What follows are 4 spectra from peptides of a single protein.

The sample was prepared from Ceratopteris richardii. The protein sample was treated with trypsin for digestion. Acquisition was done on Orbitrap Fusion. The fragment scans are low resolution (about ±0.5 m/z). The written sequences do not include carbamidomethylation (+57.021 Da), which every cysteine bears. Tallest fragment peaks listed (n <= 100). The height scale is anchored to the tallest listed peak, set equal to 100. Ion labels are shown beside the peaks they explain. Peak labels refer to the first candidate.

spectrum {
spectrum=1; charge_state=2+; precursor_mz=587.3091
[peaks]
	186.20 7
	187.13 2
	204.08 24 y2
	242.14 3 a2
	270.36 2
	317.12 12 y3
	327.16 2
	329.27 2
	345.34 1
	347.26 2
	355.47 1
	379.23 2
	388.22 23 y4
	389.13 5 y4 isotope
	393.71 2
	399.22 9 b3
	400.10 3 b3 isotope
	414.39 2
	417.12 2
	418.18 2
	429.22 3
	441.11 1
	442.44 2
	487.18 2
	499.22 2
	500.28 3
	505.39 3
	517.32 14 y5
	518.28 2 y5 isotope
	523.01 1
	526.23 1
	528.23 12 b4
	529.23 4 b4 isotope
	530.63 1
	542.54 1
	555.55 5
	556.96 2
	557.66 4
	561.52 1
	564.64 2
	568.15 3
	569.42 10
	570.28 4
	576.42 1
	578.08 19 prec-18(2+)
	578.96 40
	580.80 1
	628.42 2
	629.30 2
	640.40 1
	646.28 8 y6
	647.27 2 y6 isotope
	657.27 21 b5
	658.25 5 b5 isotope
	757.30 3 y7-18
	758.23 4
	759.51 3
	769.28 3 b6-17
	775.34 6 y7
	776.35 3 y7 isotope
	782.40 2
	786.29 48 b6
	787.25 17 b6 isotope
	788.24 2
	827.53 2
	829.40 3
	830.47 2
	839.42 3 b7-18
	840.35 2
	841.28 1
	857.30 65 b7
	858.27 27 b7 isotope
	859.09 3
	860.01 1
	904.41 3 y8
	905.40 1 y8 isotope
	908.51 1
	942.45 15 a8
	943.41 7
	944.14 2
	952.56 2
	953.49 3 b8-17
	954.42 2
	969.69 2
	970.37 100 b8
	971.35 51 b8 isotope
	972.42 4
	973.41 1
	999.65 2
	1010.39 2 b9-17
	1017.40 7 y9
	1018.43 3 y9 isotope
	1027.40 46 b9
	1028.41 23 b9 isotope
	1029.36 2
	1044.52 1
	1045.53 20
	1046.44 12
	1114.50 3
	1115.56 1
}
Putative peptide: RIEEEEALGK (0.99)

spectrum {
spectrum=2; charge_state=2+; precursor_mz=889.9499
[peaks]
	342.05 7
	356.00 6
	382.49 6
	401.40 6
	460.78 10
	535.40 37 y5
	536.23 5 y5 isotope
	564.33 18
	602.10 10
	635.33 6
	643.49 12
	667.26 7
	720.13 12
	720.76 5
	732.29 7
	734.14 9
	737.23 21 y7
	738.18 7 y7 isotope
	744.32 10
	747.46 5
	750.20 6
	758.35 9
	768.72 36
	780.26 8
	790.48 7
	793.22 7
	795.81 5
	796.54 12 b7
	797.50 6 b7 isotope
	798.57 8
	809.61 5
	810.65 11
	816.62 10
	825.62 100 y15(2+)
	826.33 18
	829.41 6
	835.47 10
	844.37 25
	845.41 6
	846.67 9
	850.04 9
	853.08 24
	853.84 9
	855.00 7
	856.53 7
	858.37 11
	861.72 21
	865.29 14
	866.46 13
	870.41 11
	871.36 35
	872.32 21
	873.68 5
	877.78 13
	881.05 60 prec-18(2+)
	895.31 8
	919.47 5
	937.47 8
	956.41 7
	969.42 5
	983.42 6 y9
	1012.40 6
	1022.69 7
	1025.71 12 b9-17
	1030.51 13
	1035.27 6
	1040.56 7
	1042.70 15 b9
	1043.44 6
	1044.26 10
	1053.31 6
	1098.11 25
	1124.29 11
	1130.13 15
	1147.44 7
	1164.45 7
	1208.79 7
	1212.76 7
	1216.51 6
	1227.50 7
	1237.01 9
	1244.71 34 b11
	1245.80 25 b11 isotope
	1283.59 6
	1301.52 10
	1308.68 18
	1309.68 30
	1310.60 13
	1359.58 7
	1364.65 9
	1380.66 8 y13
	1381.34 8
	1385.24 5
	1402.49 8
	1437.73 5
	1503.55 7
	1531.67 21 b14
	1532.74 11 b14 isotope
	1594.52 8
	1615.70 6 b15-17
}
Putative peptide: EIRPNSVVFSDGTETK (0.99)

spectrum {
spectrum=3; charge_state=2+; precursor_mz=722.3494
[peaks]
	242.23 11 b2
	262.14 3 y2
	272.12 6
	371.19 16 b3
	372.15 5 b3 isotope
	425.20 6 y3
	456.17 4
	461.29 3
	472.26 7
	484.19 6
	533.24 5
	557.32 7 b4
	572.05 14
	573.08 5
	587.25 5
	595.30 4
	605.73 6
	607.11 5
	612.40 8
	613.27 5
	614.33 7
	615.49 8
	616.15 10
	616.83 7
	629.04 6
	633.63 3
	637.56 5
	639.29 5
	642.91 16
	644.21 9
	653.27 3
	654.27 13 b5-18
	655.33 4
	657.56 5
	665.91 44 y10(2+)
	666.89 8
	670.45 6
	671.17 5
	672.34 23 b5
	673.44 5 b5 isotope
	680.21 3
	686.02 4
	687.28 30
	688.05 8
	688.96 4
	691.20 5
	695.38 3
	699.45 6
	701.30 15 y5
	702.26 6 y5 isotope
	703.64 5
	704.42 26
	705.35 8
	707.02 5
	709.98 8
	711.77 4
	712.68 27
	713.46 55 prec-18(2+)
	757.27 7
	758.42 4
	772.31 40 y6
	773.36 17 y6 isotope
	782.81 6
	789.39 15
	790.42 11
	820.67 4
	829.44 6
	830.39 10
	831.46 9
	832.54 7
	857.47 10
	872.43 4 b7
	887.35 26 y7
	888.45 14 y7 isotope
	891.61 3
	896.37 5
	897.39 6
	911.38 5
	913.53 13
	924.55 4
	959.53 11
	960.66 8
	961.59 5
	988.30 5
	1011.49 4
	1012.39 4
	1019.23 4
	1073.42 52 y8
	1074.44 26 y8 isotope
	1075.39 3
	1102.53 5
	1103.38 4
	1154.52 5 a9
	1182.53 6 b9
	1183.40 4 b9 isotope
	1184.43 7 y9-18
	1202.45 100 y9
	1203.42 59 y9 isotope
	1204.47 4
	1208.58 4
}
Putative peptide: IKEWDAEFYSR (0.99)

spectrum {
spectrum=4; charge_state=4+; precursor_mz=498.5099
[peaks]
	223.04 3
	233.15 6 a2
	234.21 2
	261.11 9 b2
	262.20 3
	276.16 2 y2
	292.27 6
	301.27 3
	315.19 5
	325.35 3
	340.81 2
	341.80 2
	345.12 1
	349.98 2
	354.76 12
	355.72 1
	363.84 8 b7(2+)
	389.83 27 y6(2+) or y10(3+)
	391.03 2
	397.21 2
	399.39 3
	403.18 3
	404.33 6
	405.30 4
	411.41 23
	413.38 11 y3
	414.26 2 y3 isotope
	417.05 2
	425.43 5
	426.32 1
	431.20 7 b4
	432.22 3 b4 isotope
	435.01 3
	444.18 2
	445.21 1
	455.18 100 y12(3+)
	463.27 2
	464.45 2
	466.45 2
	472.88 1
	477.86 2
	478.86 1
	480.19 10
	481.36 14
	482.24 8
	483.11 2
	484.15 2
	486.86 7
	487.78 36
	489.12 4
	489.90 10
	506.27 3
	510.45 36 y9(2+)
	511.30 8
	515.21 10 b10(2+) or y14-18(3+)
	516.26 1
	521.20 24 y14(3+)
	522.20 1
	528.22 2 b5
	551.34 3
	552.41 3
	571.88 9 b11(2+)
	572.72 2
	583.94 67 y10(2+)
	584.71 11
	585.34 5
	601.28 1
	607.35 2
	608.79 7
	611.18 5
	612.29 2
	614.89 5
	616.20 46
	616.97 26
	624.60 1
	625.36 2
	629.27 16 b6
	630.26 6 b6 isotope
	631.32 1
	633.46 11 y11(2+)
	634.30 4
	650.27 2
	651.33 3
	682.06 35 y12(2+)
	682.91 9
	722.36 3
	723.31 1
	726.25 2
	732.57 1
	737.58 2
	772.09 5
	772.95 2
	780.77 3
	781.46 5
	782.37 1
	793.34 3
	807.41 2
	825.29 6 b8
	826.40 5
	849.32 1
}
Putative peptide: MEGIPTPVFGLAEVHHTR (0.99)

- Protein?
  Flavin-containing monooxygenase (KP509_34G041100, A0A8T2QKK6).

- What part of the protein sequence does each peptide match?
  RIEEEEALGK (151-160), IKEWDAEFYSR (412-422), EIRPNSVVFSDGTETK (475-490), MEGIPTPVFGLAEVHHTR (577-594).

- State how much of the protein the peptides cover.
  Together they cover 55 out of 594 residues (9%).